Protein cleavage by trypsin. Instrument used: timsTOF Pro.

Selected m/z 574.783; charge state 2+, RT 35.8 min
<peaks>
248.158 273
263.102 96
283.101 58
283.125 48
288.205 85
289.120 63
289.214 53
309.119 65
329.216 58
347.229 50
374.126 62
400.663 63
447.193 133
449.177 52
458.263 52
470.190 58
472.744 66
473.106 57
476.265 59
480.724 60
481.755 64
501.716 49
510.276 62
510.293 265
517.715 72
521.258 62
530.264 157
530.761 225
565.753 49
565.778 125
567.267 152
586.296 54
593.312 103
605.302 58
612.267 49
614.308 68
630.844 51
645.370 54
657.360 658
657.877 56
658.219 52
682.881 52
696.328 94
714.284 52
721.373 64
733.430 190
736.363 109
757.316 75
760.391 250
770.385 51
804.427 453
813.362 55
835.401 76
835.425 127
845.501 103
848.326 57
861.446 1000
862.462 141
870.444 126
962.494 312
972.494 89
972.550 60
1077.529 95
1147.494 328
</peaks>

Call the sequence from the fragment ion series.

The 2+ precursor at m/z 574.783 corresponds to a neutral mass of 1147.551 Da.

Reading from the C-terminal end, the y series starts at water plus a proton (19.018):
y2 248.158: +229.140 = a gap that could be K + T
y3 347.229: +99.071 = V
y4 510.293: +163.064 = Y
y5 657.360: +147.067 = F
y6 804.427: +147.067 = F
y7 861.446: +57.019 = G
y8 962.494: +101.048 = T
y9 1077.529: +115.035 = D
The last y ion falls 71.03 short of MH+, which corresponds to A

Result: ADTGFFYV<gap 229.140>, incomplete where a mass is shown.

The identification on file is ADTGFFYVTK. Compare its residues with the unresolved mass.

229.140 = TK (calculated 229.143)
The whole peptide comes to 1147.555 Da, against 1147.551 measured.

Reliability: 99%
Ions assigned: y2 at 248.16 | y3-H2O at 329.22 | y3 at 347.23 | y8-H2O 2+ at 472.74 | y8 2+ at 481.76 | y4 at 510.29 | y9-H2O 2+ at 530.26 | y9-NH3 2+ at 530.76 | precursor-H2O 2+ at 565.78 | y5 at 657.36 | y6 at 804.43 | y7 at 861.45 | y8 at 962.49 | y9 at 1077.53